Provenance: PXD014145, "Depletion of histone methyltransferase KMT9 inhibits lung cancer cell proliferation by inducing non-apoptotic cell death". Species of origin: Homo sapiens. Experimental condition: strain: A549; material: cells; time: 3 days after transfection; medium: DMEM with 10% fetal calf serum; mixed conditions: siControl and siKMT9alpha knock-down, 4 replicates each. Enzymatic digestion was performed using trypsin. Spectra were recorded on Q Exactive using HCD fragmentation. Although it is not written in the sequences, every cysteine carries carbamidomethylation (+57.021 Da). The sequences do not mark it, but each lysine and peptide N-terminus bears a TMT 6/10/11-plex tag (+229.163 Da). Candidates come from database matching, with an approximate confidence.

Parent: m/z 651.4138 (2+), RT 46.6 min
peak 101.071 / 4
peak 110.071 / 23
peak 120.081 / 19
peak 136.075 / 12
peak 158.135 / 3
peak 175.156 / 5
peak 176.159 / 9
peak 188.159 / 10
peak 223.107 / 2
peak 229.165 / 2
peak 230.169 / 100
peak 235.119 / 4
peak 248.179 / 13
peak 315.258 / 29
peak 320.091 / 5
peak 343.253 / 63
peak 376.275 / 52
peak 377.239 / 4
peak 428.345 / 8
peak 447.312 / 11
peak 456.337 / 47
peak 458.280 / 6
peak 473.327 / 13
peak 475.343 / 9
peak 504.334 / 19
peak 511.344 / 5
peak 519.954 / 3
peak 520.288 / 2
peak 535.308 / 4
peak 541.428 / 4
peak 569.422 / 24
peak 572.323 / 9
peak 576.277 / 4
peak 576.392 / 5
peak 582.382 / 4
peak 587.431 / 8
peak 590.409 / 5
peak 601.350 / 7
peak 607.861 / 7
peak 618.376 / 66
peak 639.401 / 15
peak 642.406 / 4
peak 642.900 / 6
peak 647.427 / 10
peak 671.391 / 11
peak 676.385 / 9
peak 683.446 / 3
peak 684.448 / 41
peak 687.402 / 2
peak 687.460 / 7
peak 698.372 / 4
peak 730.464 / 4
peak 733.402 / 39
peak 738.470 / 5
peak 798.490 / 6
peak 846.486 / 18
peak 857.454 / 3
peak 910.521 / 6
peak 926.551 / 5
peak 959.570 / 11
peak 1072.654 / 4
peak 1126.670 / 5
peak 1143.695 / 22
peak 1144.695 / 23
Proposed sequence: LLLN[+0.9840]NGAK
How sure: 99%
Modifications: deamidation on N4
Molecular formula: C53[13C]8H106N12[15N]2O16
Precursor mass error: +0.8 ppm
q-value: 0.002
From protein: Aldo-keto reductase family 1 member B1 (AKR1B1, P15121)
Taxon: Homo sapiens
Measured neutral mass: 1300.813 Da
Peak assignments: intact tag (230.169), a1 (315.258), b1 (343.253), y1 (376.275), a2 (428.345), y2 (447.312), b2 (456.337), y3 (504.334), a3 (541.428), b3 (569.422), y4-NH3 (601.350), y4 (618.376), precursor-H2O++ (642.406), precursor-NH3++ (642.900), b4 (684.448), y5 (733.402), b5 (798.490), y6 (846.486), b7 (926.551), y7 (959.570)